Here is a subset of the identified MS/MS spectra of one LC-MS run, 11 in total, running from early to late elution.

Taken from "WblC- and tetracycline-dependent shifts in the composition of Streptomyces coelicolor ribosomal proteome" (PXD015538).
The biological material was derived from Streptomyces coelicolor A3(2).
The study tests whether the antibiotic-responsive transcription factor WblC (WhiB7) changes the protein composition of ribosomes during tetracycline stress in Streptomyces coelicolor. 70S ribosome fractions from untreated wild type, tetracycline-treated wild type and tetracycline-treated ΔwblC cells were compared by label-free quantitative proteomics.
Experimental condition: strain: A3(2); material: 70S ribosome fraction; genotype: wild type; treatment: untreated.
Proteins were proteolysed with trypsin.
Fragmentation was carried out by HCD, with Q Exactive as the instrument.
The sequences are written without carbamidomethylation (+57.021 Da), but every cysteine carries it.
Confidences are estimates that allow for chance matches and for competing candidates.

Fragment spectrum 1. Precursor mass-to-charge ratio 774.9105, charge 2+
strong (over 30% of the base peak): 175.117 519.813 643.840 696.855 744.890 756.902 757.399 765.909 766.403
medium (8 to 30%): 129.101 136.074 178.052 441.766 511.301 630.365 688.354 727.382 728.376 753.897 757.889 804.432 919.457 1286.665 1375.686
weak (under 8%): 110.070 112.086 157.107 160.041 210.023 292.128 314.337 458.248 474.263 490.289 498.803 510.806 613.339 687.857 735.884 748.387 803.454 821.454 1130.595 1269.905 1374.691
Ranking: {"AGYLKRDDRAVER": "90%"}
PTMs: none
Molecular formula: C65H109N23O21
Monoisotopic mass: 1547.8168 Da
Precursor error: -6.7 ppm
Backbone bonds with an ion: 5 of 12
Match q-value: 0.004
Source protein: Small ribosomal subunit protein uS9 (rpsI, Q53875)
Ions assigned:
- imm(R-17), 112.09
- imm(Y), 136.07
- y1-18, 157.11
- y1, 175.12
- b3, 292.13
- y4, 474.26
- y5-17, 613.34
- y5, 630.37
- b12^2, 687.86
- y6-18, 727.38
- precursor-18^2, 765.91
- precursor-17^2, 766.40
- b7, 804.43
- b8, 919.46
- b12, 1374.69
- b12+i, 1375.69

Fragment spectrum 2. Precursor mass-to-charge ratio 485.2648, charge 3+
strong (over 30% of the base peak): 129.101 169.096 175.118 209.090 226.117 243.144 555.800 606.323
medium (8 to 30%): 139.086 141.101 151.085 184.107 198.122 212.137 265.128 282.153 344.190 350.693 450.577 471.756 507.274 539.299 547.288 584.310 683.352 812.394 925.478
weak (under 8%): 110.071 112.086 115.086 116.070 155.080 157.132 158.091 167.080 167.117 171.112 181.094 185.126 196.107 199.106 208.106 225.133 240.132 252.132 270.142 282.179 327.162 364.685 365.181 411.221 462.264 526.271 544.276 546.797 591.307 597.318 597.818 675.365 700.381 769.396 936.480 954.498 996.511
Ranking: {"NKTPALEGSPQRR": "99%"}
PTMs: none
Molecular formula: C60H104N22O20
Monoisotopic mass: 1452.7797 Da
Precursor error: -4.9 ppm
Backbone bonds with an ion: 6 of 12
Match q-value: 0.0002
Source protein: Small ribosomal subunit protein uS12 (rpsL, P0A4A3)
Ions assigned:
- imm(R-17), 112.09
- internal PA-28, 141.10
- internal AL-28, 157.13
- y1-17, 158.09
- internal PA, 169.10
- internal TP-28, 171.11
- y1, 175.12
- internal TP-18, 181.09
- internal AL, 185.13
- internal TP, 199.11
- b2-18, 225.13
- b2-17, 226.12
- b2, 243.14
- internal TPA-18, 252.13
- internal TPA, 270.14
- internal PAL, 282.18
- b3-17, 327.16
- b3, 344.19
- y6^2, 350.69
- internal PALE, 411.22
- y8^2, 471.76
- y9^2, 507.27
- y4-17, 539.30
- y10-18^2, 546.80
- y10-17^2, 547.29
- y10^2, 555.80
- y11-18^2, 597.32
- y11-18^2+i, 597.82
- y11^2, 606.32
- y6-17, 683.35
- y6, 700.38
- y7-17, 812.39
- y8-17, 925.48
- y9-17, 996.51

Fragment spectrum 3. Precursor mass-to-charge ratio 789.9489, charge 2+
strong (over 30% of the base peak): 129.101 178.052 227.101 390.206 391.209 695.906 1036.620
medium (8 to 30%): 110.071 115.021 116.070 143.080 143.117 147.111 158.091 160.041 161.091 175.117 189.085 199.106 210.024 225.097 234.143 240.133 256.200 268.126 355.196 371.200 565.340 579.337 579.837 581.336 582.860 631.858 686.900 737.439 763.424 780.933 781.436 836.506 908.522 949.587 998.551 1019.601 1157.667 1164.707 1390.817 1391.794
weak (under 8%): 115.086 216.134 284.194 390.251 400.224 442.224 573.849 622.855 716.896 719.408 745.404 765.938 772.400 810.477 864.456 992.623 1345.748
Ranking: {"STPEKSLVRPLHSK": "99%"}
PTMs: none
Molecular formula: C69H119N21O21
Monoisotopic mass: 1577.8889 Da
Precursor error: -3.6 ppm
Backbone bonds with an ion: 10 of 13
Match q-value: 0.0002
Source protein: Large ribosomal subunit protein uL2 (rplB, Q9L0D7)
Ions assigned:
- imm(H), 110.07
- y1-18, 129.10
- y1, 147.11
- a2, 161.09
- b2, 189.09
- internal TP, 199.11
- y2-18, 216.13
- internal HS, 225.10
- internal PE, 227.10
- y2, 234.14
- b3-18, 268.13
- internal PEK, 355.20
- y3, 371.20
- internal PEKS, 442.22
- y10-18^2, 573.85
- y5, 581.34
- y10^2, 582.86
- y12-18^2, 686.90
- y12^2, 695.91
- b13^2, 716.90
- y6, 737.44
- precursor-18^2, 780.93
- precursor-17^2, 781.44
- y7, 836.51
- y8, 949.59
- b9, 998.55
- y9-17, 1019.60
- y9, 1036.62
- y10, 1164.71
- b12, 1345.75
- y12, 1390.82

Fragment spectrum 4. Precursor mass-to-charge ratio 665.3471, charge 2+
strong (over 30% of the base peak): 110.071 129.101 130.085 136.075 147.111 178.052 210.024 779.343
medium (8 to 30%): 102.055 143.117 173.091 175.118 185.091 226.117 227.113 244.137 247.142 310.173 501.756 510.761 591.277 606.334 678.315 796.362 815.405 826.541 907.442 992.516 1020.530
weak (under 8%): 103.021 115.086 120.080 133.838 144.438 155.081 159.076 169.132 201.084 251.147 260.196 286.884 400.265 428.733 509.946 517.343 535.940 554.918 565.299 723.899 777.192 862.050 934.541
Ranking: {"SRWYADKLYK": "99%"}
PTMs: none
Molecular formula: C63H92N16O16
Monoisotopic mass: 1328.6877 Da
Precursor error: -6.1 ppm
Backbone bonds with an ion: 5 of 9
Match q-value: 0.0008
Source protein: Small ribosomal subunit protein uS3 (rpsC, Q9L0D4)
Ions assigned:
- y1-18, 129.10
- y1-17, 130.09
- imm(Y), 136.08
- y1, 147.11
- b2-17, 227.11
- b2, 244.14
- y2, 310.17
- b8-18^2, 501.76
- b8^2, 510.76
- b6, 779.34
- b7, 907.44
- a8, 992.52
- b8, 1020.53

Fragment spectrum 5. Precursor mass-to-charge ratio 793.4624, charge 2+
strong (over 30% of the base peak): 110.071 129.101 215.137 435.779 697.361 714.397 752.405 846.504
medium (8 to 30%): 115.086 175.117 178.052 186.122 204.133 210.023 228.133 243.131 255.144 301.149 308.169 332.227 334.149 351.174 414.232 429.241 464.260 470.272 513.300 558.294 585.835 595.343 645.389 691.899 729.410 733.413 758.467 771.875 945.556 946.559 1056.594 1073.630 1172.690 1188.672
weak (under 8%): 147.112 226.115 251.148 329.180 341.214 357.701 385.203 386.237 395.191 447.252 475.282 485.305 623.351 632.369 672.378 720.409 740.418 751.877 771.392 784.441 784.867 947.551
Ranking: {"KGDLVQVITGKDKGK": "99%"}
PTMs: none
Molecular formula: C69H124N20O22
Monoisotopic mass: 1584.9199 Da
Precursor error: -6.1 ppm
Backbone bonds with an ion: 12 of 14
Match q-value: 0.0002
Source protein: Large ribosomal subunit protein uL24 (rplX, Q9L0C9)
Ions assigned:
- y1-18, 129.10
- y1, 147.11
- b2, 186.12
- y2, 204.13
- b3, 301.15
- y3, 332.23
- internal LVQ, 341.21
- internal GDLV, 385.20
- a4, 386.24
- b4, 414.23
- y4-18, 429.24
- y4, 447.25
- a5, 485.31
- b5, 513.30
- b6-18, 623.35
- y6, 632.37
- b13^2, 691.90
- b14^2, 720.41
- y14^2, 729.41
- y7, 733.41
- b7, 740.42
- y8, 846.50
- y10-17, 1056.59
- y10, 1073.63
- y11, 1172.69

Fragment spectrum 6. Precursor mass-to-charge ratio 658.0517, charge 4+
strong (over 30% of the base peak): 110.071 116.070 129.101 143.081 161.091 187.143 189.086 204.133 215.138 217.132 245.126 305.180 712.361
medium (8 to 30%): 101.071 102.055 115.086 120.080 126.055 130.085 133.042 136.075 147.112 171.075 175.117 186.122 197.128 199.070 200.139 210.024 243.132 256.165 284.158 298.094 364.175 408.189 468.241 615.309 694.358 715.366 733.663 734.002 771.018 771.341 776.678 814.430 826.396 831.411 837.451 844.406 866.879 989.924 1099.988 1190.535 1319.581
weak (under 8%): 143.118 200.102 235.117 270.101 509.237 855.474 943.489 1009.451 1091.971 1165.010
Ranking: {"STIESGTIRAEVCSECHPFYTGK": "90%"}
PTMs: only the fixed ones
Molecular formula: C111H173N31O39S2
Monoisotopic mass: 2628.1948 Da
Precursor error: -6.5 ppm
Backbone bonds with an ion: 10 of 22
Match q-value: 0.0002
Source protein: Large ribosomal subunit protein bL31 (rpmE, Q9K4E5)
Ions assigned:
- imm(E), 102.06
- imm(H), 110.07
- imm(F), 120.08
- y1-18, 129.10
- y1-17, 130.09
- imm(C(cam)), 133.04
- imm(Y), 136.08
- y1, 147.11
- a2, 161.09
- b2-18, 171.08
- y2-18, 186.12
- internal TI-28, 187.14
- b2, 189.09
- internal TI-18, 197.13
- y2, 204.13
- internal TI, 215.14
- internal PF-28, 217.13
- internal HP, 235.12
- internal IE, 243.13
- internal PF, 245.13
- internal CH-28, 270.10
- b3-18, 284.16
- internal CH, 298.09
- y3, 305.18
- internal PFY, 408.19
- y4, 468.24
- internal PFYT, 509.24
- y5, 615.31
- y6, 712.36
- y19^3, 733.66
- y19^3+i, 734.00
- y20^3, 776.68
- y7-18, 831.41
- y8, 1009.45
- y19^2, 1099.99

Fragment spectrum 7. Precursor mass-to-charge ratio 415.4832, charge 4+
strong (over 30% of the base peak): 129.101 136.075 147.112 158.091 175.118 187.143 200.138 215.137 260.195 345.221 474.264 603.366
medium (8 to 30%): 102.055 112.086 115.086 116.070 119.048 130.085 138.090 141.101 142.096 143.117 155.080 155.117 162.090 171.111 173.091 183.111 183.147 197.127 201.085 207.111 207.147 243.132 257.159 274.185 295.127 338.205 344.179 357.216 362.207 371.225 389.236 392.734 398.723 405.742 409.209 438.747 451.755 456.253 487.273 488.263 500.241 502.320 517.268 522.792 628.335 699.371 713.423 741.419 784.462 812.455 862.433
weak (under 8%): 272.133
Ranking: {"IDRDKLYAPLEAVR": "99%"}
PTMs: none
Molecular formula: C74H123N21O22
Monoisotopic mass: 1657.9152 Da
Precursor error: -6.9 ppm
Backbone bonds with an ion: 8 of 13
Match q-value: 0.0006
Source protein: Large ribosomal subunit protein uL1 (rplA, P48950)
Ions assigned:
- imm(E), 102.06
- imm(R-17), 112.09
- imm(Y), 136.08
- y1-17, 158.09
- y1, 175.12
- y2-17, 257.16
- y2, 274.19
- y3, 345.22
- b6-18^2, 362.21
- y4-18, 456.25
- y4, 474.26
- b8^2, 488.26
- b4, 500.24
- b5, 628.34
- a6, 713.42
- b6, 741.42

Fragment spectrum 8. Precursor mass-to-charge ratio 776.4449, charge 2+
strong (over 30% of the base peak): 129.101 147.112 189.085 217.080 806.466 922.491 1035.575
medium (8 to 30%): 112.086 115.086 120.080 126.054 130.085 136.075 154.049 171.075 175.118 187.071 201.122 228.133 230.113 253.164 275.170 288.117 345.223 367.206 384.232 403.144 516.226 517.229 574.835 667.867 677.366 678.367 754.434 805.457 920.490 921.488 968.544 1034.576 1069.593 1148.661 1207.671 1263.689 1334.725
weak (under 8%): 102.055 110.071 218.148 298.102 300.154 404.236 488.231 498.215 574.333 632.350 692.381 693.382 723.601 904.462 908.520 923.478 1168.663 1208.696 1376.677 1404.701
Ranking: {"GGLRVTPLGGLGEIGR": "90%"}
PTMs: none
Molecular formula: C67H118N22O20
Monoisotopic mass: 1550.8893 Da
Precursor error: -9.0 ppm
Backbone bonds with an ion: 7 of 15
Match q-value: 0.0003
Source protein: Ribonuclease J (rnj, O86842)
Ions assigned:
- imm(E), 102.06
- imm(R-17), 112.09
- y1, 175.12
- b3, 228.13
- y3, 345.22
- b4-17, 367.21
- b4, 384.23
- b10, 908.52
- y10, 968.54
- y11, 1069.59
- y12, 1168.66
- b13, 1207.67
Likely also present: SEADLLDIRNFGAK, charge 2, m/z 774.90; its peaks: y1 147.11, b2 217.08, y2 218.15, y3 275.17, b3 288.12, b4 403.14, b5 516.23, y6 692.38, y7 805.46, y8 920.49

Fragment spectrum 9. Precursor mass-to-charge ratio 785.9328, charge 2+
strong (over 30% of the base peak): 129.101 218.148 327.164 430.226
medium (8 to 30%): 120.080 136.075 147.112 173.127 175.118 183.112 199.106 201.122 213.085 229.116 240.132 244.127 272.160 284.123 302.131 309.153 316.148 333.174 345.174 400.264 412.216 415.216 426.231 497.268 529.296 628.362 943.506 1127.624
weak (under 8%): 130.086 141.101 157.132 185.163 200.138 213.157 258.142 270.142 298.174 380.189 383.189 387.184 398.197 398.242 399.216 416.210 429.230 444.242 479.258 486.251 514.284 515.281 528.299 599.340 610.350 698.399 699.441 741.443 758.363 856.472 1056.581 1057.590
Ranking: {"SGVTVAISDIVVPDAK": "99%"}
PTMs: none
Molecular formula: C69H119N17O24
Monoisotopic mass: 1569.8614 Da
Precursor error: -6.6 ppm
Backbone bonds with an ion: 13 of 15
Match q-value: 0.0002
Source protein: DNA-directed RNA polymerase subunit beta' (rpoC, Q8CJT1)
Ions assigned:
- y1-18, 129.10
- y1-17, 130.09
- y1, 147.11
- internal IV-28, 185.16
- y2-18, 200.14
- y2-17, 201.12
- internal PD, 213.09
- internal IV, 213.16
- y2, 218.15
- internal DI, 229.12
- internal GVT-18, 240.13
- b3, 244.13
- internal GVT, 258.14
- internal TVA, 272.16
- internal PDA, 284.12
- y3-17, 316.15
- b4-18, 327.16
- y3, 333.17
- b4, 345.17
- internal VPDA, 383.19
- internal AISD, 387.18
- y4-18, 412.22
- internal SDIV, 415.22
- b5-18, 426.23
- internal ISDI, 429.23
- y4, 430.23
- b5, 444.24
- b6-18, 497.27
- b6, 515.28
- y5, 529.30
- b7-18, 610.35
- b7, 628.36
- y7, 741.44
- y8, 856.47
- b10, 943.51
- y10, 1056.58
- y10+i, 1057.59
- y11, 1127.62

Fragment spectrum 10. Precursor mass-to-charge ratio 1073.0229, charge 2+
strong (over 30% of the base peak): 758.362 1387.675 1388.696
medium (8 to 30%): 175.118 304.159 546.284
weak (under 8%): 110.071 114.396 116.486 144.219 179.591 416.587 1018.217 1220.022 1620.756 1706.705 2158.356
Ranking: {"MRHYEVMVILDPDLEER": "90%"}
PTMs: none
Molecular formula: C93H149N25O29S2
Monoisotopic mass: 2144.0394 Da
Precursor error: -3.8 ppm
Backbone bonds with an ion: 4 of 16
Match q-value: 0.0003
Source protein: Small ribosomal subunit protein bS6 (rpsF, Q9X8U2)
Ions assigned:
- imm(H), 110.07
- y1, 175.12
- y2, 304.16
- y4, 546.28
- y6, 758.36
- b11, 1387.68

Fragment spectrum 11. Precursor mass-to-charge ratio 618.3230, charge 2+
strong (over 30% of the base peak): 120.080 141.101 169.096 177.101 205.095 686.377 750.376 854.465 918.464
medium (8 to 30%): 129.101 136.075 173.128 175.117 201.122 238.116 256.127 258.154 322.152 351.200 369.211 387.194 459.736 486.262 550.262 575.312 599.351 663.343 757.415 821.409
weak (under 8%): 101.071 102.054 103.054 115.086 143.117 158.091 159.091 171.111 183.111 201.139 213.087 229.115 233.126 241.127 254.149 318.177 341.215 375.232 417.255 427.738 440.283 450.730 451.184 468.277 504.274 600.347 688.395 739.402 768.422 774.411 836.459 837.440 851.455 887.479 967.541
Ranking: {"GFLPASLVEM(ox)R": "99%"}
PTMs: oxidation on M10
Molecular formula: C55H90N14O16S
Monoisotopic mass: 1234.6380 Da
Precursor error: -5.3 ppm
Backbone bonds with an ion: 8 of 10
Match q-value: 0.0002
Source protein: Small ribosomal subunit protein bS1 (rpsA, Q9S2K5)
Ions assigned:
- imm(E), 102.05
- imm(F), 120.08
- internal PA-28, 141.10
- y1-17, 158.09
- internal PA, 169.10
- internal SL-28, 173.13
- y1, 175.12
- a2, 177.10
- internal SL-18, 183.11
- internal SL, 201.12
- b2, 205.10
- internal VE, 229.12
- internal PAS-18, 238.12
- internal PAS, 256.13
- y2-64, 258.15
- b3, 318.18
- y2, 322.15
- internal LPAS, 369.21
- y3-64, 387.19
- y8-64^2, 427.74
- y8-18^2, 450.73
- y8^2, 459.74
- internal PASLV, 468.28
- b5, 486.26
- y4, 550.26
- y5, 663.34
- b7, 686.38
- y6, 750.38
- y7-64, 757.42
- y7, 821.41
- y8-64, 854.47
- y8, 918.46